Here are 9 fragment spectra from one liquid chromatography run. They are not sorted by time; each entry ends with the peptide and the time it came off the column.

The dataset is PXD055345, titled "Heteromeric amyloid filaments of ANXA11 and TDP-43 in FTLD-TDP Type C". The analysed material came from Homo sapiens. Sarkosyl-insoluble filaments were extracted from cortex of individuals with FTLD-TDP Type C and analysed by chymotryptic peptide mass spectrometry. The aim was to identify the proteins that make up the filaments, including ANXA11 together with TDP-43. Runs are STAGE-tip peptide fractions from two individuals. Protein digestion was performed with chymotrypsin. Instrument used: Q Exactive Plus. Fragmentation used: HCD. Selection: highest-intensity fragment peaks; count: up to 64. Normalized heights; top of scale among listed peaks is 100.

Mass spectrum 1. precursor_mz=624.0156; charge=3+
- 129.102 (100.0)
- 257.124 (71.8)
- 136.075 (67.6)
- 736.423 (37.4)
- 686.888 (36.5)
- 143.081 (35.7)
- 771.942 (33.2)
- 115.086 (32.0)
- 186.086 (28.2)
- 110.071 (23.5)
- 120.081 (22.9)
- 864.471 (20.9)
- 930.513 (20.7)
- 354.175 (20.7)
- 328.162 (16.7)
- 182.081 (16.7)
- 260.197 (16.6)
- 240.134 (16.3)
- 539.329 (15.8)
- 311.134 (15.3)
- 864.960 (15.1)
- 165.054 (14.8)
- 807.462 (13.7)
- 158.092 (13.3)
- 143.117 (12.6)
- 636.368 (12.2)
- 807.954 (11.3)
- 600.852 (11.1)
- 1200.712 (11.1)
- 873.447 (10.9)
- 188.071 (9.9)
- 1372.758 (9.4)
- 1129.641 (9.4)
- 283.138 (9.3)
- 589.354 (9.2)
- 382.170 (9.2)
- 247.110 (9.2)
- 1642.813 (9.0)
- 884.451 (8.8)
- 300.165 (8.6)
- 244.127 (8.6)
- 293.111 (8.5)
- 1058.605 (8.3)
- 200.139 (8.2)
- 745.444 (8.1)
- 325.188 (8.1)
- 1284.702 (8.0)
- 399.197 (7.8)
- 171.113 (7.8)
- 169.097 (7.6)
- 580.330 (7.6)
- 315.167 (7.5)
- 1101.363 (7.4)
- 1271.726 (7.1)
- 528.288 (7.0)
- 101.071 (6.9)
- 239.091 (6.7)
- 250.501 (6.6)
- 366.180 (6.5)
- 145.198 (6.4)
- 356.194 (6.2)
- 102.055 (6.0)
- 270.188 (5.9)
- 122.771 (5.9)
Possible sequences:
  AANAAVTAAAKGQGVLSEKL [99%]
What each peak is: 101.071 (imm Q); 102.055 (imm E); 115.086 (a2); 143.081 (b2); 143.117 (internal AV-CO); 158.092 (internal AN-CO); 171.113 (internal AV); 186.086 (internal AN); 200.139 (internal AK); 244.127 (internal TAA); 257.124 (b3); 260.197 (y2); 300.165 (a4); 311.134 (b4-NH3); 315.167 (internal TAAA); 328.162 (b4); 356.194 (internal NAAV); 382.170 (b5-NH3); 399.197 (b5); 589.354 (y5); 600.852 (y12 2+); 636.368 (y13 2+); 686.888 (y14 2+); 736.423 (y15 2+); 745.444 (y7); 771.942 (y16 2+); 807.462 (y17 2+); 864.471 (y18 2+); 930.513 (y9); 1058.605 (y10); 1129.641 (y11); 1271.726 (y13); 1372.758 (y14)
RT: 73.2 min

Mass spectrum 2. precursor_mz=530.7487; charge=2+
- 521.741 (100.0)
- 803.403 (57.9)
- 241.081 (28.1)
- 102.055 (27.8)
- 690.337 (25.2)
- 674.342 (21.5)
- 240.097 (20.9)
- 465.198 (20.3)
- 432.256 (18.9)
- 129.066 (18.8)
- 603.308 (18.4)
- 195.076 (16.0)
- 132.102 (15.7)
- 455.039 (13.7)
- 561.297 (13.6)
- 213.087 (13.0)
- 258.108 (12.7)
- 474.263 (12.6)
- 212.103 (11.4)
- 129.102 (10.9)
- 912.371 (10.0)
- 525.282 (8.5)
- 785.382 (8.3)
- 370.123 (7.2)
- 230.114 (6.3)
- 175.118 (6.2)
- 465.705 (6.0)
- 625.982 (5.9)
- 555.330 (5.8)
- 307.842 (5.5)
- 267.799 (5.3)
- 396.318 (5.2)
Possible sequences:
  QEEAEREGL [99%]
What each peak is: 102.055 (imm E); 132.102 (y1); 230.114 (a2); 240.097 (b2-H2O); 241.081 (b2-NH3); 258.108 (b2); 370.123 (b3-NH3); 465.198 (b8 2+); 474.263 (y4); 521.741 (p-H2O 2+); 603.308 (y5); 674.342 (y6); 785.382 (y7-H2O); 803.403 (y7); 912.371 (b8-NH3)
RT: 21.8 min

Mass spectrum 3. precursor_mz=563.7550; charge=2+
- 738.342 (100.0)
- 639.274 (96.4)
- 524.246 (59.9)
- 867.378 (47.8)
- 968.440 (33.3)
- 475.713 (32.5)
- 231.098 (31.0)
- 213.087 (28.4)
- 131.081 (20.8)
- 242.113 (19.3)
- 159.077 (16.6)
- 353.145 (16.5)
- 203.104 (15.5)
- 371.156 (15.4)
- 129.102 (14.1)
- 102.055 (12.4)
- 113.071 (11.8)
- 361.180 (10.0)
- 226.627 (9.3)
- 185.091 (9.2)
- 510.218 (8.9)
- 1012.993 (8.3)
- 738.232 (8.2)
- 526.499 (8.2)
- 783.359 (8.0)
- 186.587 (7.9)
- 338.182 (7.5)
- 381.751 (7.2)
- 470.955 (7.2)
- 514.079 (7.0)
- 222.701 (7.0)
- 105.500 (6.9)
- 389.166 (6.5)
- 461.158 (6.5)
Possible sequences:
  ASTEVDGERY [99%]
What each peak is: 102.055 (imm E); 131.081 (a2); 159.077 (b2); 203.104 (internal TE-CO); 213.087 (internal TE-H2O); 231.098 (internal TE); 242.113 (b3-H2O); 338.182 (y2); 371.156 (b4-H2O); 389.166 (b4); 475.713 (y8-H2O 2+); 524.246 (y4); 639.274 (y5); 738.342 (y6); 867.378 (y7); 968.440 (y8)
RT: 25.7 min

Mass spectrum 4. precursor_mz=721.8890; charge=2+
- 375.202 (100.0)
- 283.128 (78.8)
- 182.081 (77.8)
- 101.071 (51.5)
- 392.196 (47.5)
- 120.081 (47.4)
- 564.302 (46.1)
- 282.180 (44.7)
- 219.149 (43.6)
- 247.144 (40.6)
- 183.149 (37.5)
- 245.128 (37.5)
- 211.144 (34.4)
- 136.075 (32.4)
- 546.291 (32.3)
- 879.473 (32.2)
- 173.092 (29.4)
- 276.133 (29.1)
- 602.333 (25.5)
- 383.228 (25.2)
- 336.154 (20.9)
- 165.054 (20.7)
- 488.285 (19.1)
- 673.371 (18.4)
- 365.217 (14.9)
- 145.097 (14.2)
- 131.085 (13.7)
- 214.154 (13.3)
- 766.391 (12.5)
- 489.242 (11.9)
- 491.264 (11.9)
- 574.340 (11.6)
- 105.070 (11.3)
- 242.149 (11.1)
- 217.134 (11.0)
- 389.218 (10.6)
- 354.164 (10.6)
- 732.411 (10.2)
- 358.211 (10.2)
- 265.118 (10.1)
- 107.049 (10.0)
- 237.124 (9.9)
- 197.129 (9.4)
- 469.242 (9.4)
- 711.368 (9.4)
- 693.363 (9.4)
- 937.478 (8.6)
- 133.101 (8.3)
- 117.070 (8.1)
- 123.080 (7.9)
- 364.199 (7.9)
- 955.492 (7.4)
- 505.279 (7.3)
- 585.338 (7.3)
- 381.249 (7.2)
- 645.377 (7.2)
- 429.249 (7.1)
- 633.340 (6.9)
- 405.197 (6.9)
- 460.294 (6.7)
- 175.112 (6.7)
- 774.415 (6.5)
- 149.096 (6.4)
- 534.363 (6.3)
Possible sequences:
  VFQLPFFPIATY [99%]
What each peak is: 101.071 (imm Q); 120.081 (imm F); 136.075 (imm Y); 145.097 (internal AT-CO); 173.092 (internal AT); 182.081 (y1); 183.149 (internal LP-CO); 211.144 (internal LP); 214.154 (internal QL-CO); 217.134 (internal PF-CO); 219.149 (a2); 242.149 (internal QL); 245.128 (internal PF); 247.144 (b2); 265.118 (y2-H2O); 276.133 (internal FQ); 282.180 (internal PIA); 283.128 (y2); 336.154 (y3-H2O); 354.164 (y3); 358.211 (internal LPF); 375.202 (b3); 383.228 (internal PIAT); 389.218 (internal FQL); 392.196 (internal PFF); 429.249 (internal FPIA); 460.294 (a4); 488.285 (b4); 505.279 (internal LPFF); 546.291 (y5-H2O); 564.302 (y5); 585.338 (b5); 602.333 (internal PFFPI); 673.371 (internal PFFPIA); 693.363 (y6-H2O); 711.368 (y6); 732.411 (b6); 879.473 (b7); 937.478 (y8-H2O); 955.492 (y8)
RT: 99.1 min

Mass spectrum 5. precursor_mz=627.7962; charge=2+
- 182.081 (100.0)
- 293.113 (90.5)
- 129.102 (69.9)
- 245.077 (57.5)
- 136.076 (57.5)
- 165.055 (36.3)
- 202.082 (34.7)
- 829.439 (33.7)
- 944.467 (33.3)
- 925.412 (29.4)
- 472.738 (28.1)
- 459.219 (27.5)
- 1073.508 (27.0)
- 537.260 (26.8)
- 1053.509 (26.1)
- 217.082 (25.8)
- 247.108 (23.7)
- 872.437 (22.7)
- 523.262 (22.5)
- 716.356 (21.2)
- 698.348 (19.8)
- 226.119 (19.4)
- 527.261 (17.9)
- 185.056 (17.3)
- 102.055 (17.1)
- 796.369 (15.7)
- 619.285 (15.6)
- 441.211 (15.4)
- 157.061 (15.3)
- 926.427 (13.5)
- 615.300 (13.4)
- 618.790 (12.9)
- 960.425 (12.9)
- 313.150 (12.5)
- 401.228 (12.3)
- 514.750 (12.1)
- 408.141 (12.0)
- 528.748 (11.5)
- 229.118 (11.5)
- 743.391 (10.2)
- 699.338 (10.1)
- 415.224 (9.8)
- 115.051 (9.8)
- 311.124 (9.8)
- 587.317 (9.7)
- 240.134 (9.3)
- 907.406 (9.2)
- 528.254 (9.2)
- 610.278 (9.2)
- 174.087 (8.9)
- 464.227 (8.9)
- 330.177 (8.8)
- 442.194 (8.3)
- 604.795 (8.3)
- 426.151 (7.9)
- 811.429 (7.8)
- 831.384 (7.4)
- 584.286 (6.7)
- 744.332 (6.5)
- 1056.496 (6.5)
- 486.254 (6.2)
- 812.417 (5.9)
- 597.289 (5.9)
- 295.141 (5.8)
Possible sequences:
  SNKEKEIDEY [99%]
What each peak is: 102.055 (imm E); 136.076 (imm Y); 174.087 (a2); 182.081 (y1); 185.056 (b2-NH3); 202.082 (b2); 217.082 (internal DE-CO); 229.118 (internal ID); 245.077 (internal DE); 293.113 (y2-H2O); 311.124 (y2); 313.150 (b3-NH3); 330.177 (b3); 408.141 (y3-H2O); 415.224 (b7 2+); 426.151 (y3); 441.211 (b4-H2O); 442.194 (b4-NH3); 459.219 (b4); 464.227 (b8-NH3 2+); 472.738 (b8 2+); 486.254 (internal KEID); 527.261 (y8 2+); 528.254 (b9-H2O 2+); 528.748 (b9-NH3 2+); 537.260 (b9 2+); 584.286 (y9 2+); 587.317 (b5); 618.790 (p-H2O 2+); 619.285 (p-NH3 2+); 698.348 (b6-H2O); 699.338 (b6-NH3); 716.356 (b6); 796.369 (y6); 811.429 (b7-H2O); 812.417 (b7-NH3); 829.439 (b7); 907.406 (y7-H2O); 925.412 (y7); 944.467 (b8); 1053.509 (y8); 1073.508 (b9)
RT: 21.2 min

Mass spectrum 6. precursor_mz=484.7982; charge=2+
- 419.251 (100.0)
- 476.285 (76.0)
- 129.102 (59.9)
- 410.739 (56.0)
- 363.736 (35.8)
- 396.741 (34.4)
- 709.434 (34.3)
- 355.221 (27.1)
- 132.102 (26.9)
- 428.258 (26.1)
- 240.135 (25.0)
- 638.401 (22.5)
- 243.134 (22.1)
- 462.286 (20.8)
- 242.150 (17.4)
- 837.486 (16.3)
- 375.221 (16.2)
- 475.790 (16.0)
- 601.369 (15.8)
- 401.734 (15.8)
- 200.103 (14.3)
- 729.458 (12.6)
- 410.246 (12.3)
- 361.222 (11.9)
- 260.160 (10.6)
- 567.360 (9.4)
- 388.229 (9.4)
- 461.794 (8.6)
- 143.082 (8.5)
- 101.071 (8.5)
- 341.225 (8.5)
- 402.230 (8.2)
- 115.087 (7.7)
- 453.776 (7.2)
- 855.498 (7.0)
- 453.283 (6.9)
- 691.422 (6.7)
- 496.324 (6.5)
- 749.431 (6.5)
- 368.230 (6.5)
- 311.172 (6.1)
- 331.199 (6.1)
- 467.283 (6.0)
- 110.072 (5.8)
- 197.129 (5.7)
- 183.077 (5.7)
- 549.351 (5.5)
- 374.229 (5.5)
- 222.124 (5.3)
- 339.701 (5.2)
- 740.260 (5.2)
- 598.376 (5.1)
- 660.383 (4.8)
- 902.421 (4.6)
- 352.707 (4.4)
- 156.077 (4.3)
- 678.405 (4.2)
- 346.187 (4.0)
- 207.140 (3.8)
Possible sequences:
  (-17.03)-QKKKAAAQL [99%]
What each peak is: 101.071 (imm Q); 115.087 (internal AA-CO); 132.102 (y1); 143.082 (internal AA); 200.103 (internal AQ); 222.124 (b2-H2O); 240.135 (b2); 242.150 (y2-H2O); 243.134 (y2-NH3); 260.160 (y2); 331.199 (y3); 355.221 (b7 2+); 368.230 (b3); 402.230 (y4); 410.246 (b8-H2O 2+); 410.739 (b8-NH3 2+); 419.251 (b8 2+); 475.790 (p-H2O 2+); 476.285 (p-NH3 2+); 496.324 (b4); 549.351 (b5-H2O); 567.360 (b5); 601.369 (y6); 638.401 (b6); 691.422 (b7-H2O); 709.434 (b7); 729.458 (y7); 837.486 (b8)
RT: 13.9 min

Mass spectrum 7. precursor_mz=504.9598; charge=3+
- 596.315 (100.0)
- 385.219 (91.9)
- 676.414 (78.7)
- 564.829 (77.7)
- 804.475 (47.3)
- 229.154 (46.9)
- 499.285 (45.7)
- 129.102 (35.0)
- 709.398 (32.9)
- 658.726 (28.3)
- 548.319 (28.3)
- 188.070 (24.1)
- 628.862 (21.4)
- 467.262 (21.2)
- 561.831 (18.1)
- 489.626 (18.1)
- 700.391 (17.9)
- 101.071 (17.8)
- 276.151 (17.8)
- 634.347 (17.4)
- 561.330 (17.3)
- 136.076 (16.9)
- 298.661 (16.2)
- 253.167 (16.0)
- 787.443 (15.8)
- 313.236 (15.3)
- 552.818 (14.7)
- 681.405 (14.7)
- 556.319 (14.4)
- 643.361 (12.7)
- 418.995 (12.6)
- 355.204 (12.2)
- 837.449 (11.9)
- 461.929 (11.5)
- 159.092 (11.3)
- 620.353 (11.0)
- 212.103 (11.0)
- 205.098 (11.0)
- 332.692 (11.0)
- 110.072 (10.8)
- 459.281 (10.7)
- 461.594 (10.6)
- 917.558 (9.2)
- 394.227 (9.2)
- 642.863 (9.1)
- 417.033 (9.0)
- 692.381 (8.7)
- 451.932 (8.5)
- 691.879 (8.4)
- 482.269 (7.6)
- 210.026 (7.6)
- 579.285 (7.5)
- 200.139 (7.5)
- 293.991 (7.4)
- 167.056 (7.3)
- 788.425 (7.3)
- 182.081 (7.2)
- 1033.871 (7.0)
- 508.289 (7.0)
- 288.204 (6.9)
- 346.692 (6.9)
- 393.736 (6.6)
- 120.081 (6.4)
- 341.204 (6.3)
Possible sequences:
  LRDPNLQKRYPL [99%]
What each peak is: 101.071 (imm Q); 136.076 (imm Y); 212.103 (internal PN); 229.154 (y2); 253.167 (b2-NH3); 298.661 (b5 2+); 346.692 (b6-NH3 2+); 355.204 (b6 2+); 385.219 (b3); 394.227 (y6-NH3 2+); 459.281 (y7 2+); 467.262 (y11 3+); 482.269 (b4); 499.285 (p-NH3 3+); 548.319 (y4); 552.818 (b9-NH3 2+); 556.319 (y9-NH3 2+); 561.330 (b9 2+); 561.831 (b9 2+ iso1); 564.829 (y9 2+); 579.285 (b5-NH3); 596.315 (b5); 634.347 (b10-NH3 2+); 642.863 (b10 2+); 643.361 (b10 2+ iso1); 676.414 (y5); 681.405 (a6); 691.879 (y11-NH3 2+); 692.381 (y11-NH3 2+ iso1); 700.391 (y11 2+); 709.398 (b6); 787.443 (y6-NH3); 804.475 (y6); 837.449 (b7); 917.558 (y7)
RT: 51.5 min

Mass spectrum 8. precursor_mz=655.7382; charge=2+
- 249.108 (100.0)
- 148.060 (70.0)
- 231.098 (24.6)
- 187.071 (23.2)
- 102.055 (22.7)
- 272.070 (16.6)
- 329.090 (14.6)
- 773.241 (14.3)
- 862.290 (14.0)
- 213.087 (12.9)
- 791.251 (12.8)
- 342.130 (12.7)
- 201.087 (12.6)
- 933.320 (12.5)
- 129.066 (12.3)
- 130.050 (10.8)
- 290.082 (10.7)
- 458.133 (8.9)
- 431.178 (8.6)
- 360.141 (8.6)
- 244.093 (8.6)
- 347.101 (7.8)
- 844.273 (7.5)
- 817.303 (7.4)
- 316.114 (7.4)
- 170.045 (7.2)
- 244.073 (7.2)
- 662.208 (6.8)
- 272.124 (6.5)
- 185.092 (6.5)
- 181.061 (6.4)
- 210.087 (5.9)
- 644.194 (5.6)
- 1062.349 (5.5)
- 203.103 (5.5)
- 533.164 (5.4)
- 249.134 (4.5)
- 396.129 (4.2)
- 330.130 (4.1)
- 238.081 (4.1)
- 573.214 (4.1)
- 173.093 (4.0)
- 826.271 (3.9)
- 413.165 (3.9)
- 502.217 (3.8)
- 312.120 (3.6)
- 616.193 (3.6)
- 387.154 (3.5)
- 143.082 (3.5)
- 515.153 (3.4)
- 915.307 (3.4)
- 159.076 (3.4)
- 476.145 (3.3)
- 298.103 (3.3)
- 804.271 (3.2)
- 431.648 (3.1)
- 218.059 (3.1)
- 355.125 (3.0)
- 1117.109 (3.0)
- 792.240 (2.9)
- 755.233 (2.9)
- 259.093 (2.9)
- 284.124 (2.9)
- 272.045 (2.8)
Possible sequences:
  EC(+57.02)GEGEEAAETE [99%]
What each peak is: 102.055 (a1); 130.050 (y1-H2O); 143.082 (internal AA); 148.060 (y1); 159.076 (internal GE-CO); 173.093 (internal EA-CO); 187.071 (internal GE); 201.087 (internal EA); 218.059 (internal C(+57.02)G); 231.098 (y2-H2O); 244.093 (internal GEG); 249.108 (y2); 259.093 (internal EE); 272.070 (b2-H2O); 272.124 (internal EAA); 290.082 (b2); 298.103 (internal EGE-H2O); 312.120 (internal EEA-H2O); 316.114 (internal EGE); 329.090 (b3-H2O); 330.130 (internal EEA); 347.101 (b3); 360.141 (y3-H2O); 387.154 (internal GEEA); 431.178 (y4-H2O); 458.133 (b4-H2O); 476.145 (b4); 502.217 (y5-H2O); 515.153 (b5-H2O); 533.164 (b5); 644.194 (b6-H2O); 662.208 (b6); 773.241 (b7-H2O); 791.251 (b7); 844.273 (b8-H2O); 862.290 (b8); 915.307 (b9-H2O); 933.320 (b9); 1062.349 (b10)
RT: 17.2 min

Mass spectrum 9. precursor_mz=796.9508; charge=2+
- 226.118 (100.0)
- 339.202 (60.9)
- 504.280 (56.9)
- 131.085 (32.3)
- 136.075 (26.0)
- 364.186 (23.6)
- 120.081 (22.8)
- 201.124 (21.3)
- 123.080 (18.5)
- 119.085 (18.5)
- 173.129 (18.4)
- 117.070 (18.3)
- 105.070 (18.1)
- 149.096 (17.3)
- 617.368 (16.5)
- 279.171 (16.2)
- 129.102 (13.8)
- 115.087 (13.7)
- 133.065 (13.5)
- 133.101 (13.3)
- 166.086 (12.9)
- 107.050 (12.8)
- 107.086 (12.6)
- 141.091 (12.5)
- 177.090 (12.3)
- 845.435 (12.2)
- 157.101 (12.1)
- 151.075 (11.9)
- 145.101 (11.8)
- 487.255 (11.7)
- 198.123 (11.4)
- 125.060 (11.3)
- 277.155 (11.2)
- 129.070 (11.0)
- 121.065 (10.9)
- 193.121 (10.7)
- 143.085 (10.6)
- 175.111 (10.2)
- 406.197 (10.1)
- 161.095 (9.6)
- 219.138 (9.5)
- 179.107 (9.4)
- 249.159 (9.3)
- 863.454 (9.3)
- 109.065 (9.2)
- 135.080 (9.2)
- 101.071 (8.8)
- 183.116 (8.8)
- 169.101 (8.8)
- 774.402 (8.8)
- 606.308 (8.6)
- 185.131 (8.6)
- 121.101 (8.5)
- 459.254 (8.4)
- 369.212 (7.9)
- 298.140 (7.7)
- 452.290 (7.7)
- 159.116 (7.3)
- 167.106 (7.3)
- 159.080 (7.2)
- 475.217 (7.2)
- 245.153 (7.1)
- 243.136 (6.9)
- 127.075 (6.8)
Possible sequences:
  SIYLESVAILPQLF [99%]
What each peak is: 101.071 (imm Q); 120.081 (imm F); 136.075 (imm Y); 166.086 (y1); 173.129 (a2); 183.116 (b2-H2O); 201.124 (b2); 279.171 (y2); 339.202 (internal LPQ); 364.186 (b3); 406.197 (internal YLE); 452.290 (internal ILPQ); 459.254 (b4-H2O); 487.255 (y4-NH3); 504.280 (y4); 606.308 (b5); 617.368 (y5); 774.402 (b7-H2O); 845.435 (b8-H2O); 863.454 (b8)
RT: 99.0 min